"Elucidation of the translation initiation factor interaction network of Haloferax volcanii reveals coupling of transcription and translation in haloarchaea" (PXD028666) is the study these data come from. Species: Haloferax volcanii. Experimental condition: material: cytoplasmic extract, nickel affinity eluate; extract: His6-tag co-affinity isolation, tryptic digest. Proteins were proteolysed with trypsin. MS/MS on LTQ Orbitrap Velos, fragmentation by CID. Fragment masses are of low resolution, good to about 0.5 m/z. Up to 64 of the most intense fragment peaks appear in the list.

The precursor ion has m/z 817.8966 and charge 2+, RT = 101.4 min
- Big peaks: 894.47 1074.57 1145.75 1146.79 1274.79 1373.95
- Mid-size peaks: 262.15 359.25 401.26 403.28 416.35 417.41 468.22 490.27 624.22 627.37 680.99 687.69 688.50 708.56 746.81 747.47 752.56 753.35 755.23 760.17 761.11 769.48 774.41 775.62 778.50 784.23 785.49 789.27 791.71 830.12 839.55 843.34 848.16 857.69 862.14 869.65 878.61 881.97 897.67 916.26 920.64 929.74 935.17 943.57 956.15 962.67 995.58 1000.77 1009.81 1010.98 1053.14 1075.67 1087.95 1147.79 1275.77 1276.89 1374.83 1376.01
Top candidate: DTAAMPIRAFAEVDQ
Probability correct: 0.99
Elemental formula: C70H111N19O24S | Error: +1.0 ppm | Share of listed intensity explained: 32% | Bond coverage: 6 of 14 | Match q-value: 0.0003 | Protein match: Cyclase family protein (JK351_19625, A0A8T5CKC7) | Species: Haloferax volcanii | Residues whose order the peaks leave open: D1-A4, P6-A9, A11-E12, D14-Q15
Annotation: 262.15 = y2, 359.25 = b4, 490.27 = y4 or b5, 687.69 = b13++, 708.56 = y6, 1074.57 = b10, 1075.67 = b10 iso1, 1145.75 = y10, 1146.79 = y10 iso1, 1274.79 = b12, 1275.77 = b12 iso1, 1276.89 = y11, 1373.95 = b13, 1374.83 = b13 iso1